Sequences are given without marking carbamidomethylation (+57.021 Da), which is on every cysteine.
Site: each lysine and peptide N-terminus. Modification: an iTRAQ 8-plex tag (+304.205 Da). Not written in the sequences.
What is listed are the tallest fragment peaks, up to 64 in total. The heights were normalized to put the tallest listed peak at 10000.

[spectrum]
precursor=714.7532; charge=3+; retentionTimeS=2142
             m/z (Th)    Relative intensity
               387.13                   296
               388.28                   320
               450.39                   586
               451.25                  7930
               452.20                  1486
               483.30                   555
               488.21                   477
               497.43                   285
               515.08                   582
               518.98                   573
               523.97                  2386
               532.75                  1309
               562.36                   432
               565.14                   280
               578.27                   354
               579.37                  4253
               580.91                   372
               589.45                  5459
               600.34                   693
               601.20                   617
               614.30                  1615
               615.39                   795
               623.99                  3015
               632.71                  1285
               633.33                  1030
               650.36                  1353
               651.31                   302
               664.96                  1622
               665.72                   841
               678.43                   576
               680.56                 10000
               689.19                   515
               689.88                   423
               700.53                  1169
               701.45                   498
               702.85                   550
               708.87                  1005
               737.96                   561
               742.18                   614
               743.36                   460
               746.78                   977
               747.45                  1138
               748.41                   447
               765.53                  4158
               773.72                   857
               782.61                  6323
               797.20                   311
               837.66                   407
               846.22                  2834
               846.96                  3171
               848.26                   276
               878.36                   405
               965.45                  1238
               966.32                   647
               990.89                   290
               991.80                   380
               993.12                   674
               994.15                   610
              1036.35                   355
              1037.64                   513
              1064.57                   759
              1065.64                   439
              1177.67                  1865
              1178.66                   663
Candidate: FILNGGSAISIDAQK, 99%
Molecular formula: C82[13C]14H160N24[15N]2O28 | Monoisotopic mass: 2141.2306 Da | Precursor error: +3.4 ppm | Intensity explained: 68% | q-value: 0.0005 | Source protein: Long-chain-fatty-acid--CoA ligase 4 (FAA4, P47912) | Organism: Saccharomyces cerevisiae | Precursor neutral mass: 2141.238 Da | Stretches of unproven order: F1-L3, N4-S7
Ions assigned:
y1 451.25
b7^2 497.43
b8-H2O^2 523.97
b8^2 532.75
y2 579.37
b9^2 589.45
b10-H2O^2 623.99
b10^2 632.71
y3 650.36
y3+i 651.31
b3 678.43
b11-H2O^2 680.56
prec-H2O^3 708.87
b12^2 746.78
y4 765.53
b13^2 782.61
b14^2 846.96
y6 965.45
y6+i 966.32
b8 1064.57
b8+i 1065.64
b9 1177.67
b9+i 1178.66

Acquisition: The sample is from Saccharomyces cerevisiae. The protease here was trypsin. How were the ions fragmented? By CID. The fragment scans are low resolution (about ±0.5 m/z).